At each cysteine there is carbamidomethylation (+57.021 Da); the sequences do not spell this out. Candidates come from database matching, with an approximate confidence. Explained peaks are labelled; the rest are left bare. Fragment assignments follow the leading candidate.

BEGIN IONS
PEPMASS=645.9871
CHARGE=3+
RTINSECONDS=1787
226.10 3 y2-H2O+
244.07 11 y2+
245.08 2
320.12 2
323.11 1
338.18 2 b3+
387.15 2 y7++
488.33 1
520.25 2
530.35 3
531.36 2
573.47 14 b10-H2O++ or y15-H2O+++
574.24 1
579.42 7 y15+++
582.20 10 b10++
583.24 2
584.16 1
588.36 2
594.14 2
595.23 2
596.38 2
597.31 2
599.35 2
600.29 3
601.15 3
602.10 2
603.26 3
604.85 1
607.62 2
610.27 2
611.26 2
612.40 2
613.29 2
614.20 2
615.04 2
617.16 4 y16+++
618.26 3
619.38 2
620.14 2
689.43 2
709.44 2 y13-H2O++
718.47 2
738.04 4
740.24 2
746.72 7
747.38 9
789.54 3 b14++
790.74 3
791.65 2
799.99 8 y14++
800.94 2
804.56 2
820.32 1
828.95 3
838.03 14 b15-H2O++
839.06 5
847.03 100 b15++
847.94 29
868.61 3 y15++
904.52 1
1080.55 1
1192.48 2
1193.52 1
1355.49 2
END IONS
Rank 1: SLHYSTMEVDASKKDPK
Assignment confidence: confident, 99%
Mods: none
Molecular formula: C83H134N22O29S
Monoisotopic mass: 1934.9408 Da
Precursor error: -0.7 ppm
Explained intensity: 56%
Cleavages seen: 6 of 16
Protein match: Uncharacterized protein (TCDM_10537, V5D2Y5)
Organism: Trypanosoma cruzi
Measured neutral mass: 1934.939 Da

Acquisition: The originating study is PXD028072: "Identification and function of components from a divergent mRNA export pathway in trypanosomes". organism=Trypanosoma cruzi Dm28c. Sample conditions: strain: Dm28c; genotype: wild type. Proteins were subjected to digestion with trypsin. Instrument = LTQ Orbitrap XL ETD. Fragments were measured at unit resolution, so match them within 0.5 m/z.